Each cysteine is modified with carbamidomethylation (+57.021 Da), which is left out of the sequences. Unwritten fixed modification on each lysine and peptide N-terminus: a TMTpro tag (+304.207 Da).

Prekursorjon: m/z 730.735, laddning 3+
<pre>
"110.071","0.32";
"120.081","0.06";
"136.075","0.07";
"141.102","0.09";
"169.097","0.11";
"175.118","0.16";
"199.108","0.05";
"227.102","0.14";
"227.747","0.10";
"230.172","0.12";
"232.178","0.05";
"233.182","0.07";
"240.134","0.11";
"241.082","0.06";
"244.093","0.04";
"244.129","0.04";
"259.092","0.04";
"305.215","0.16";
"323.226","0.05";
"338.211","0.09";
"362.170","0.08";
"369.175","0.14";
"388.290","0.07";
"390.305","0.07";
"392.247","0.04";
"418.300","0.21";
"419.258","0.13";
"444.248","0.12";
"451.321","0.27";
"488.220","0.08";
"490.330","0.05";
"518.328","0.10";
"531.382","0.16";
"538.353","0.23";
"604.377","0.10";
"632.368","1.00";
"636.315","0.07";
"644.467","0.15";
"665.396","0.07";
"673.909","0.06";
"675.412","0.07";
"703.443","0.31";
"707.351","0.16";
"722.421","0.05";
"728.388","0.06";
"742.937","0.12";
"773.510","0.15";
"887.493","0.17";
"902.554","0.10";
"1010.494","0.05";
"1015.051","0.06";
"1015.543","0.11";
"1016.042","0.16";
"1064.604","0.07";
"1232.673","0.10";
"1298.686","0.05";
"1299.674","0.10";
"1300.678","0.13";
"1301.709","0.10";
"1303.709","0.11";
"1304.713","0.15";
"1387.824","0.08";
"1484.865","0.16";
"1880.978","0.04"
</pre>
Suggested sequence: ILIEESQDAPDHSK (confidence 0.99)
Mods: only the fixed ones | Theoretical neutral mass: 2189.1825 Da | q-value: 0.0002 | From protein: Transcription factor E2F7 (E2F7, Q96AV8) | Location: 314-327 | Measured neutral mass: 2189.183 Da | Order taken from the database: S6-D8, P10-D11
Assignments:
<pre>
"110.071","0.32" immonium H;
"120.081","0.06" n/a;
"136.075","0.07" n/a;
"141.102","0.09" n/a;
"169.097","0.11" n/a;
"175.118","0.16" n/a;
"199.108","0.05" n/a;
"227.102","0.14" n/a;
"227.747","0.10" n/a;
"230.172","0.12" n/a;
"232.178","0.05" n/a;
"233.182","0.07" n/a;
"240.134","0.11" n/a;
"241.082","0.06" n/a;
"244.093","0.04" n/a;
"244.129","0.04" n/a;
"259.092","0.04" n/a;
"305.215","0.16" tag ion;
"323.226","0.05" n/a;
"338.211","0.09" y3++;
"362.170","0.08" n/a;
"369.175","0.14" n/a;
"388.290","0.07" n/a;
"390.305","0.07" a1;
"392.247","0.04" n/a;
"418.300","0.21" b1;
"419.258","0.13" n/a;
"444.248","0.12" y5++;
"451.321","0.27" y1;
"488.220","0.08" n/a;
"490.330","0.05" n/a;
"518.328","0.10" n/a;
"531.382","0.16" b2;
"538.353","0.23" y2;
"604.377","0.10" n/a;
"632.368","1.00" n/a;
"636.315","0.07" y9-NH3++;
"644.467","0.15" b3;
"665.396","0.07" n/a;
"673.909","0.06" n/a;
"675.412","0.07" y3;
"703.443","0.31" n/a;
"707.351","0.16" n/a;
"722.421","0.05" n/a;
"728.388","0.06" n/a;
"742.937","0.12" n/a;
"773.510","0.15" b4;
"887.493","0.17" y5;
"902.554","0.10" b5;
"1010.494","0.05" n/a;
"1015.051","0.06" n/a;
"1015.543","0.11" n/a;
"1016.042","0.16" n/a;
"1064.604","0.07" n/a;
"1232.673","0.10" b8;
"1298.686","0.05" n/a;
"1299.674","0.10" n/a;
"1300.678","0.13" n/a;
"1301.709","0.10" n/a;
"1303.709","0.11" b9;
"1304.713","0.15" b9 iso1;
"1387.824","0.08" n/a;
"1484.865","0.16" n/a;
"1880.978","0.04" n/a
</pre>

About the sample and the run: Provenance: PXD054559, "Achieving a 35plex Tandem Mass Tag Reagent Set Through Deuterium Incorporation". The sample is from Homo sapiens. Experimental condition: material: cells. Proteolysis: trypsin. Fragmented using HCD.